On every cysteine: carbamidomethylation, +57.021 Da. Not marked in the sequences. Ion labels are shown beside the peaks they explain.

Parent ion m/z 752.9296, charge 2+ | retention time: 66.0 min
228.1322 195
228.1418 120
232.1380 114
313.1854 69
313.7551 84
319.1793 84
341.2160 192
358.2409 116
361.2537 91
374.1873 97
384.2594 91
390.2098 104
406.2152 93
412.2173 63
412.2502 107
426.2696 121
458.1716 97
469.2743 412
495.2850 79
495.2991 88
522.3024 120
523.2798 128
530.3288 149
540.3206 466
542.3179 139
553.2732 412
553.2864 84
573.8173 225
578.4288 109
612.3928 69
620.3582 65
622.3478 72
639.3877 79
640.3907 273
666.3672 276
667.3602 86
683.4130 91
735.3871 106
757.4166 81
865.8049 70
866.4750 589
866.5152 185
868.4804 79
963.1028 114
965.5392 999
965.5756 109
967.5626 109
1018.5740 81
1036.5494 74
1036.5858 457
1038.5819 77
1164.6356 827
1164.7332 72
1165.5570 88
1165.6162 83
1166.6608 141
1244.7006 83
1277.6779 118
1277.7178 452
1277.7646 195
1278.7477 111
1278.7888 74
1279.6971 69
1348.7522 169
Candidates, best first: no reliable match
Measured neutral mass: 1503.845 Da

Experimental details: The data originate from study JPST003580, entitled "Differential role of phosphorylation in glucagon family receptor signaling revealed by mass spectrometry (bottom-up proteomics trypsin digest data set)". The sample was sourced from Homo sapiens. Sample conditions: strain: FreeStyle 293-F; material: cells; treatment: biotinylated GCGR antagonist; dose: 1 µM; time: 10 min. Digestion of the proteins employed trypsin.